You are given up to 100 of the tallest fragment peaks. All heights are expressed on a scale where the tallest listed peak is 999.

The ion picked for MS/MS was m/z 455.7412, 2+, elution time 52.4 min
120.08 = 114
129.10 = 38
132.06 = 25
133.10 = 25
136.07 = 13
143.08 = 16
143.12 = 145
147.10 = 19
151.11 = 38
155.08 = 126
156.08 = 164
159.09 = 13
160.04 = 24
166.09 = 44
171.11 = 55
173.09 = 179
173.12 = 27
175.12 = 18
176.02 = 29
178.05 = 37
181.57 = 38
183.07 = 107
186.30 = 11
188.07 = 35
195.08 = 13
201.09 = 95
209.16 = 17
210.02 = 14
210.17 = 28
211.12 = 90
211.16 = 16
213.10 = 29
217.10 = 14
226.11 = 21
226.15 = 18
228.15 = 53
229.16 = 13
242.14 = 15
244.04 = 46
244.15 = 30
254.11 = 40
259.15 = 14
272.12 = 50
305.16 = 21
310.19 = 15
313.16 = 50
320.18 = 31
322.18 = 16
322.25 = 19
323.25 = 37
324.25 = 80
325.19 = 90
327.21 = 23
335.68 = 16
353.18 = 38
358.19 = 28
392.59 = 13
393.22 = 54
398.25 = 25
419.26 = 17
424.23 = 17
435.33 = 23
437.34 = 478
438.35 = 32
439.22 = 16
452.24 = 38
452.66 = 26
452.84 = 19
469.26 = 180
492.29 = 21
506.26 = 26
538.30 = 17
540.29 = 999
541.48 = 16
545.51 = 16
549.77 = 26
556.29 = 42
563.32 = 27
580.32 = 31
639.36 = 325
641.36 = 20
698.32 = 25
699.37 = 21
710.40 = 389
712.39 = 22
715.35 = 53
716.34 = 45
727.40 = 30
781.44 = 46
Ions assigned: y1 166.09, y2 313.16, y3 469.26, y4 540.29, y5 639.36, y5++ 320.18, y6 710.40, y7 781.44, b2 201.09, b3 272.12, b2-H2O 183.07, b3-H2O 254.11, b4-H2O 353.18, b6-H2O 580.32, a2 173.09, internal-AA 143.08, internal-AV-CO 143.12, internal-AV 171.11, internal-AR 228.15, internal-AVAR 398.25, immonium F 120.08
Suggested sequence: EAAVARFF, 99%
Chemical formula: C43H63N11O11
Calculated mass: 909.4709 Da
Precursor error: -3.3 ppm
Share of listed intensity explained: 54%
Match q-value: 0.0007
Protein match: Lactotransferrin (LTF, P02788)
Residues the ladder does not order: none

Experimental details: The biological source of the sample is Homo sapiens. Sample conditions: material: tear fluid; extract: endogenous peptides (10 kDa filtrate). These peptides were analyzed without prior protease digestion. Fragmentation: HCD; instrument: Orbitrap Eclipse.